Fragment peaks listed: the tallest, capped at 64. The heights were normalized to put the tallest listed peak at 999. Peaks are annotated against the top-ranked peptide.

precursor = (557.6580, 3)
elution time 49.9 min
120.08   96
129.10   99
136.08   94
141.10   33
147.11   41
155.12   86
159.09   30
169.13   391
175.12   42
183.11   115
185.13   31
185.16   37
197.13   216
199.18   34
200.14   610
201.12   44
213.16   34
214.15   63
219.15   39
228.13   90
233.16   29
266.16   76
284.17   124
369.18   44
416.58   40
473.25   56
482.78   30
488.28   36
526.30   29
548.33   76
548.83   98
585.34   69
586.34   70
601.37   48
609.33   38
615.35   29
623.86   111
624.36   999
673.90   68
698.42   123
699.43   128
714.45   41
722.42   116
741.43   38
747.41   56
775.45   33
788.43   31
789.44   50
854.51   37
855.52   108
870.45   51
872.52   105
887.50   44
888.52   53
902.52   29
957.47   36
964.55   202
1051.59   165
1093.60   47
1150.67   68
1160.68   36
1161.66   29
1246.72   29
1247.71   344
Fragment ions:
* 284.17 = y2
* 609.33 = y5
* 775.45 = y6
* 888.52 = y7
* 1051.59 = y8
* 526.30 = y8^2+
* 1150.67 = y9
* 1247.71 = y10
* 624.36 = y10^2+
* 673.90 = y11^2+
* 722.42 = y12^2+
* 228.13 = b2
* 266.16 = y2-H2O
* 615.35 = y10-H2O^2+
* 200.14 = a2
* 169.13 = internal-PV-CO
* 197.13 = internal-PV
* 136.08 = imm. Y
Rank 1: NLPVPVYLR(+10.01)PLDEK(+8.01) - very strong, 99%
Modified residues: a heavy SILAC label on R9 and a heavy SILAC label on K14; Share of listed intensity explained: 56%; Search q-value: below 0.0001; Residues whose order the peaks leave open: N1-L2, P10-D12, E13-K14

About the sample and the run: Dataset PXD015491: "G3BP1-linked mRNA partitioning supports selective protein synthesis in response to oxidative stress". The sample is from Homo sapiens. Sample details: strain: PC-3; material: cells; extract: streptavidin pull-down of APEX-biotinylated proteins; silac mix: light empty-vector APEX control and heavy APEX-G3BP1. Cleavage enzyme: trypsin. Fragmentation: HCD; instrument: Orbitrap Fusion Lumos.